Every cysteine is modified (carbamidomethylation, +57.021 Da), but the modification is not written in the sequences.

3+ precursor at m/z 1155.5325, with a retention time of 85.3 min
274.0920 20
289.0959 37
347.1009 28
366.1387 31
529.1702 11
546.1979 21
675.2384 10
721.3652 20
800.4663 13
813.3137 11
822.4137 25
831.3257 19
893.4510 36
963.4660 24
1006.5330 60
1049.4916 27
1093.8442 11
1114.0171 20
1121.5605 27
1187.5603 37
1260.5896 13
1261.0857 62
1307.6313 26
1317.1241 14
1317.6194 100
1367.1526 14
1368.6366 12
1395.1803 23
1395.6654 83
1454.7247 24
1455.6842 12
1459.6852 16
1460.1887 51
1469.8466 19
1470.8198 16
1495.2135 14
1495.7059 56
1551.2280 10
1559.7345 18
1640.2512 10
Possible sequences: {"GECQAEGVLFFQ(+0.98)GDREWFWDLATGTMKER": "99%"}
Elemental formula: C154H222N40O48S2
Calculated monoisotopic mass: 3463.5602 Da
Cleavages seen: 18 of 28
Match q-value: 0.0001
Organism: Homo sapiens
Neutral mass: 3463.576 Da
Residues the ladder does not order: G1-C3, G13-D14, R15-W17, G24-R29
Assignments: 721.3652 y6; 822.4137 y7; 893.4510 y8; 1006.5330 y9; 1121.5605 y10; 1307.6313 y11; 1454.7247 y12; 963.4660 y15++; 1049.4916 y17++; 1114.0171 y18++; 1187.5603 y19++; 1261.0857 y20++; 1317.6194 y21++; 1367.1526 y22++; 1395.6654 y23++; 1460.1887 y24++; 1495.7059 y25++; 1559.7345 y26++; 347.1009 b3; 546.1979 b5; 675.2384 b6; 831.3257 b8; 1551.2280 y26-NH3++; 529.1702 b5-NH3; 813.3137 b8-H2O; 289.0959 CQ internal

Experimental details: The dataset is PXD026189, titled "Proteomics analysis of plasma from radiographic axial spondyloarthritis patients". Organism(s): Homo sapiens. Experimental condition: material: depleted plasma; treatment: adalimumab; clinical group: axial spondyloarthritis, responder. Protease for the digest: trypsin. Measurements were performed with Q Exactive HF as the instrument.